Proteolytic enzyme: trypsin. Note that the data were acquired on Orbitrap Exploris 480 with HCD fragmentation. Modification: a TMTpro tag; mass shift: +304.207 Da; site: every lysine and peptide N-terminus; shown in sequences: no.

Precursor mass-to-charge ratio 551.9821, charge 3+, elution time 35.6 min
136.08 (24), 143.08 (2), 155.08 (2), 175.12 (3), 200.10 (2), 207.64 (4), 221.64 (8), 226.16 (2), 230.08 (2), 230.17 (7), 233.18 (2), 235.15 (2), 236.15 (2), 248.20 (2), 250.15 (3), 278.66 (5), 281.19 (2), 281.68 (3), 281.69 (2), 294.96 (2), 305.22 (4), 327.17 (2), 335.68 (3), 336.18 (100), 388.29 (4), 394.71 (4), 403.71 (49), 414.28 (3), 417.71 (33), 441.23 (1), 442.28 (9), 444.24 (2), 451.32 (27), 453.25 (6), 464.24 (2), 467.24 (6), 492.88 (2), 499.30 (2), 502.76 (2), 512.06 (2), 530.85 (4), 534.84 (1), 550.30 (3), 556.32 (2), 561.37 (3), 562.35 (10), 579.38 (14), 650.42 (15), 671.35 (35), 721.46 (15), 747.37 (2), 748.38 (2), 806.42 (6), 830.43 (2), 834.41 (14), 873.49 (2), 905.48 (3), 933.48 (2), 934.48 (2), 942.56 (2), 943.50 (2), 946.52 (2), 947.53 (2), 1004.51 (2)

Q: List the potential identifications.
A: {"HGGDYVAAQK": 0.99}

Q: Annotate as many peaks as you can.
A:
immonium Y	136.08
internal AA	143.08
internal AQ	200.10
b1²⁺	221.64
y1²⁺	226.16
internal GGD	230.08
b2²⁺	250.15
b3²⁺	278.66
y2-NH3²⁺	281.68
whole tag	305.22
b4-H2O²⁺	327.17
b4²⁺	336.18
a1	414.28
b5²⁺	417.71
b1	442.28
y1	451.32
b6²⁺	467.24
b2	499.30
b7²⁺	502.76
b3	556.32
y2-H2O	561.37
y2-NH3	562.35
y2	579.38
y3	650.42
b4	671.35
y4	721.46
a5	806.42
b5	834.41
a6	905.48
b6	933.48
b6 iso1	934.48
b7	1004.51

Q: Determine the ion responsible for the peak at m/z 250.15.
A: m/z 250.15: b2²⁺, the first 2 residues (HG), charge 2+.

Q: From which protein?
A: Protein OSCP1 (Oscp1, Q8BHW2), residues 223 to 232.

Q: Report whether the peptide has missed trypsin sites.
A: Zero.